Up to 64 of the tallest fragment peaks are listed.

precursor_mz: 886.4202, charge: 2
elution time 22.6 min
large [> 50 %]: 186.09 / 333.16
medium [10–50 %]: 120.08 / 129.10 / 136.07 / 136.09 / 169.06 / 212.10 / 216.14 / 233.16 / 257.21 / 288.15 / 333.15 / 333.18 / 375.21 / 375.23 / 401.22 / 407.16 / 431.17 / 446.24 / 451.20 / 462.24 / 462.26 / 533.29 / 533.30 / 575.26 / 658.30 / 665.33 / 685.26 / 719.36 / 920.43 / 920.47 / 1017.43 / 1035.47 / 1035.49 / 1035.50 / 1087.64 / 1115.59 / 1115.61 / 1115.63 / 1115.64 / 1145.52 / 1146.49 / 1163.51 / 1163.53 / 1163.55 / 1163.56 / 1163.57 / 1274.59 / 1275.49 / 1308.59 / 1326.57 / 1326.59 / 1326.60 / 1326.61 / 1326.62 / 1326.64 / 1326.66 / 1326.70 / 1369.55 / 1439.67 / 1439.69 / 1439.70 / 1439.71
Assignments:
375.23 y3 +KVE
462.26 y4 +S
533.29 y5 +A
719.36 y6 +W
1035.47 y9 +DSN
1163.53 y10 +Q
1326.60 y11 +Y
1439.69 y12 +L
186.09 b2 +GQ
333.16 b3 +F
446.24 b4 +L
1145.52 y10-H2O
1146.49 y10-NH3
1308.59 y11-H2O
169.06 b2-NH3
120.08 immonium F
136.07 immonium Y
Peptide: GQFLYQDSNWASKVE (0.99)
Modified residues: none
Elemental formula: C80H114N20O26
Calculated mass: 1770.8213 Da
Precursor error: +2.6 ppm
Share of listed intensity explained: 36%
Backbone bonds with an ion: 9 of 14
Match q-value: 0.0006
Species: Homo sapiens
Precursor neutral mass: 1770.826 Da
Order taken from the database: G1-Q2, D7-N9, K13-E15

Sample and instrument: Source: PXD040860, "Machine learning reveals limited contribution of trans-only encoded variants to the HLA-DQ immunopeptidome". The sample is from Homo sapiens. The sample: run type: fraction series; strain: IHW09090; material: HLA-homozygous B lymphoblastoid cells; medium: RPMI with 15% fetal bovine serum and sodium pyruvate; extract: HLA-DQ-bound peptides (SPVL3 antibody affinity eluate); fraction: RP-HPLC fraction 22. Enzyme field: none; sample not digested. MS instrument: TripleTOF 5600.